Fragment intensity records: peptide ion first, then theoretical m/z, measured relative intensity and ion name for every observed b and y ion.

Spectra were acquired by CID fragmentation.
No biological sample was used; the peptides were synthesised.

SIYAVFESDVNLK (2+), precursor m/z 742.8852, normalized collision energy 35
260.197:5 = y_2
364.187:10 = b_3
374.240:24 = y_3
435.224:21 = b_4
473.308:9 = y_4
525.777:1 = y_9 2+
534.292:31 = b_5
588.335:31 = y_5
642.827:21 = y_11 2+
675.367:40 = y_6
681.361:14 = b_6
699.369:5 = y_12 2+
804.410:32 = y_7
810.403:17 = b_7
897.435:21 = b_8
951.478:100 = y_8
1012.462:10 = b_9
1050.547:25 = y_9
1111.531:22 = b_10
1121.584:12 = y_10
1225.573:9 = b_11
1284.647:8 = y_11
1338.658:14 = b_12

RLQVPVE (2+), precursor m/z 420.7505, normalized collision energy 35
148.060:21 = y_1
247.129:2 = y_2
297.690:13 = b_5 2+
344.182:75 = y_3
347.224:12 = b_6 2+
398.251:12 = b_3
443.250:8 = y_4
497.319:100 = b_4
594.372:3 = b_5
693.441:78 = b_6

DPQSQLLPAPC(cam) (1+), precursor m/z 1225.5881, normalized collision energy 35
444.191:4 = y_4
556.236:2 = b_5
557.275:7 = y_5
669.320:10 = b_6
670.359:2 = y_6
782.404:100 = b_7
879.457:2 = b_8
950.494:40 = b_9
1013.508:1 = y_9
1047.547:3 = b_10
1110.561:3 = y_10

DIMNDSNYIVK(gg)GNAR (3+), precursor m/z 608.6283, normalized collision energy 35
229.118:16 = b_2
246.156:2 = y_2
330.183:17 = y_5 2+
360.159:7 = b_3
379.717:20 = y_6 2+
417.220:20 = y_4
436.259:12 = y_7 2+
474.202:3 = b_4
517.791:3 = y_8 2+
574.812:3 = y_9 2+
589.229:5 = b_5
618.328:6 = y_10 2+
659.358:7 = y_5
676.261:19 = b_6
704.332:6 = b_11 2+
732.863:86 = y_12 2+
758.427:6 = y_6
790.304:17 = b_7
798.383:100 = y_13 2+
825.383:2 = b_14 2+
854.925:4 = y_14 2+
871.511:1 = y_7
953.367:4 = b_8
1066.451:3 = b_9
1148.617:2 = y_9
1165.519:3 = b_10

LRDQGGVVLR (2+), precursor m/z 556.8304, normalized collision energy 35
175.119:16 = y_1
270.192:5 = b_2
272.184:1 = y_5 2+
288.203:5 = y_2
314.164:2 = b_6 2+
363.698:2 = b_7 2+
385.219:91 = b_3
387.271:3 = y_3
413.233:2 = b_8 2+
469.775:1 = b_9 2+
486.340:2 = y_4
513.278:9 = b_4
543.361:4 = y_5
570.299:2 = b_5
600.383:9 = y_6
627.321:5 = b_6
726.389:19 = b_7
728.441:100 = y_7
825.458:31 = b_8
843.468:12 = y_8
938.542:26 = b_9

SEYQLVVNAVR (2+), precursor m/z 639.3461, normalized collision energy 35
217.082:4 = b_2
274.187:15 = y_2
279.672:1 = y_5 2+
329.206:1 = y_6 2+
345.224:12 = y_3
380.145:8 = b_3
385.748:2 = y_7 2+
449.777:7 = y_8 2+
459.267:47 = y_4
508.204:16 = b_4
531.309:29 = y_9 2+
558.336:66 = y_5
595.830:20 = y_10 2+
621.288:100 = b_5
657.404:56 = y_6
720.356:38 = b_6
770.488:35 = y_7
819.425:27 = b_7
898.547:16 = y_8
933.468:8 = b_8
1004.505:19 = b_9
1061.610:12 = y_9
1103.573:16 = b_10

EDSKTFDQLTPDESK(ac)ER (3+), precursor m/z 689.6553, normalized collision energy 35
304.162:2 = y_2
451.714:72 = y_7 2+
460.204:2 = b_4
474.267:3 = y_3
476.206:1 = b_8 2+
502.238:17 = y_8 2+
532.748:8 = b_9 2+
558.780:2 = y_9 2+
561.251:12 = b_5
583.272:51 = b_10 2+
622.810:2 = y_10 2+
631.799:1 = b_11 2+
680.323:6 = y_11 2+
753.857:3 = y_12 2+
804.381:1 = y_13 2+
805.369:6 = y_6
823.347:2 = b_7
882.402:2 = b_15 2+
902.421:100 = y_7
911.945:3 = y_15 2+
946.923:2 = b_16 2+
951.405:4 = b_8
1003.469:11 = y_8
1064.490:7 = b_9
1165.537:21 = b_10

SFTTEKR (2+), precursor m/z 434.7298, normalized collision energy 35
175.119:11 = y_1
235.108:23 = b_2
303.214:46 = y_2
317.680:60 = y_5 2+
336.155:9 = b_3
391.214:12 = y_6 2+
533.304:36 = y_4
566.246:6 = b_5
634.352:100 = y_5

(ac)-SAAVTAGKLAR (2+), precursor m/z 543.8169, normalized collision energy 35
175.119:3 = y_1
201.087:14 = b_2
246.156:3 = y_2
272.124:51 = b_3
272.682:5 = y_5 2+
308.200:2 = y_6 2+
359.240:26 = y_3
371.193:17 = b_4
408.259:18 = y_8 2+
443.777:16 = y_9 2+
472.240:10 = b_5
479.296:15 = y_10 2+
487.335:7 = y_4
600.299:2 = b_7
615.394:41 = y_6
716.441:100 = y_7
815.510:27 = y_8
841.478:2 = b_9
886.547:4 = y_9
912.515:2 = b_10

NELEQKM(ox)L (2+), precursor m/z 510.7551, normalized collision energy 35
244.093:50 = b_2
279.137:12 = y_2
357.177:49 = b_3
371.690:4 = b_6 2+
389.212:6 = y_6 2+
407.232:24 = y_3
445.208:100 = b_7 2+
453.734:19 = y_7 2+
486.219:27 = b_4
535.291:34 = y_4
614.278:15 = b_5
664.333:60 = y_5
742.373:56 = b_6
777.417:94 = y_6
889.408:19 = b_7

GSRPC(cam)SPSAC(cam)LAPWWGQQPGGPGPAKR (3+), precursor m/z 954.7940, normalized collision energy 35
301.162:3 = b_3
303.214:1 = y_2
323.142:2 = b_6 2+
341.703:2 = y_7 2+
371.669:1 = b_7 2+
398.215:2 = b_4
418.741:14 = y_9 2+
450.703:2 = b_9 2+
471.304:3 = y_4
482.770:2 = y_10 2+
528.325:2 = y_5
530.719:5 = b_10 2+
546.799:3 = y_11 2+
558.245:2 = b_5
575.310:7 = y_12 2+
587.261:6 = b_11 2+
622.779:6 = b_12 2+
625.378:16 = y_6
645.277:4 = b_6
668.349:17 = y_13 2+
671.306:5 = b_13 2+
682.399:10 = y_7
739.421:11 = y_8
742.330:3 = b_7
761.389:7 = y_14 2+
764.345:6 = b_14 2+
809.916:100 = y_15 2+
829.362:7 = b_8
836.474:100 = y_9
845.434:11 = y_16 2+
857.385:18 = b_15 2+
885.896:12 = b_16 2+
900.399:13 = b_9
964.532:10 = y_10
981.991:2 = y_18 2+
1013.954:9 = b_18 2+
1017.510:2 = y_19 2+
1060.430:10 = b_10
1061.026:7 = y_20 2+
1062.481:4 = b_19 2+
1090.991:5 = b_20 2+
1092.591:6 = y_11
1109.552:13 = y_21 2+
1119.502:9 = b_21 2+
1149.612:50 = y_12
1153.068:14 = y_22 2+
1173.514:13 = b_11
1196.539:3 = b_23 2+
1233.084:6 = y_23 2+
1244.551:98 = b_12
1245.066:64 = b_24 2+
1281.610:19 = y_24 2+
1335.692:18 = y_13
1341.604:3 = b_13
1344.632:5 = b_26 2+
1403.177:2 = y_26 2+
1521.771:3 = y_14
1527.683:10 = b_14
1618.824:22 = y_15
1689.861:2 = y_16
1713.762:2 = b_15
1770.784:2 = b_16
1898.843:3 = b_17